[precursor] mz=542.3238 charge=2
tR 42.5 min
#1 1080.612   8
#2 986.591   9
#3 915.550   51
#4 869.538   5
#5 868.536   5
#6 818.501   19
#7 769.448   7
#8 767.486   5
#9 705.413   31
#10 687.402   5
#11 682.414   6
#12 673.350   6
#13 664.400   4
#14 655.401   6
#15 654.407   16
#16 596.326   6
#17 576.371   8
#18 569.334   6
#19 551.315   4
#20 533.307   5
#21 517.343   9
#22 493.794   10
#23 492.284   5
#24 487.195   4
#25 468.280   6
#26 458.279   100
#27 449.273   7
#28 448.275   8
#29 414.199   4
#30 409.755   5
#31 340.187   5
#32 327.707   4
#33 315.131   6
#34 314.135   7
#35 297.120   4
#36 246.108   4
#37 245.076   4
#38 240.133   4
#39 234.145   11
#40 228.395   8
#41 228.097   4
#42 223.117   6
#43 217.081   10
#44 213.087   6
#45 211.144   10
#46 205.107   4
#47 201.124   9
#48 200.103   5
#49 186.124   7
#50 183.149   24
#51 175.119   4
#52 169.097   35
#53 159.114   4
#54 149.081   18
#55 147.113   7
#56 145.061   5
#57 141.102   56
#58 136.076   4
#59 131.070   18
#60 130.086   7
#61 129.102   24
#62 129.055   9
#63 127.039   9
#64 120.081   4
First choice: PAPIEKTISK
Estimated confidence: 0.99
Lower-ranked matches: none
Mods: none
Molecular formula: C49H86N12O15
Error: -0.5 ppm
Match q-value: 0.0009
Assignments: 129.102 y(1)-H2O+ | 130.086 y(1)-NH3+ | 141.102 a(2)+ | 147.113 y(1)+ | 169.097 b(2)+ | 183.149 int. PI-CO | 201.124 int. IS | 211.144 int. PI | 234.145 y(2)+ | 340.187 int. PIE | 409.755 y(7)++ | 448.275 y(4)+ | 449.273 y(8)-H2O++ | 458.279 y(8)++ | 468.280 int. PIEK | 493.794 y(9)++ | 576.371 y(5)+ | 682.414 int. PIEKTI | 687.402 y(6)-H2O+ | 705.413 y(6)+ | 818.501 y(7)+ | 915.550 y(8)+ | 986.591 y(9)+

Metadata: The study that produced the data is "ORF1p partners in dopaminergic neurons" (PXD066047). The study's record names Homo sapiens and Mus musculus. Sample conditions: material: differentiated dopaminergic neurons. Cleavage enzyme: trypsin. The mass spectrometer used was Orbitrap Exploris 480, with HCD as the fragmentation method.